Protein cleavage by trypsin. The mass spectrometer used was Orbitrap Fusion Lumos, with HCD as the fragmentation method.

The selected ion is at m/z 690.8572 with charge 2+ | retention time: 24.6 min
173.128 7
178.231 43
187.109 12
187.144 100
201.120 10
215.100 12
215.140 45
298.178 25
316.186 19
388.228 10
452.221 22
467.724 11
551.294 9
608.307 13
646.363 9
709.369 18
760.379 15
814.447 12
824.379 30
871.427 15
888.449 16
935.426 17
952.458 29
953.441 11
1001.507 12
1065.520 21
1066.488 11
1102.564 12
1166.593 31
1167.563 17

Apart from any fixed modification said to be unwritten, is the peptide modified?
Yes, record oxidation on M11.

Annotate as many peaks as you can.
a2 187.144, b2 215.140, b3-H2O 298.178, b3 316.186, y4 452.221, y9-H2O++ 467.724, y5 551.294, y6 608.307, y7 709.369, y8 824.379, y9-CH4SO 888.449, y9-NH3 935.426, y9 952.458, y10 1065.520, y11 1166.593

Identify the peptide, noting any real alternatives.
* TLTLQDTGVGM(ox)TK - 0.99

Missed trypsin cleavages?
No missed cleavages.

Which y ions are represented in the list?
y4, y5, y6, y7, y8, y9, y10 and y11.

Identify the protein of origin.
Putative heat shock protein 90 (D2Y441, Pyropia yezoensis), residues 97 to 109 (shared; other genes: 2).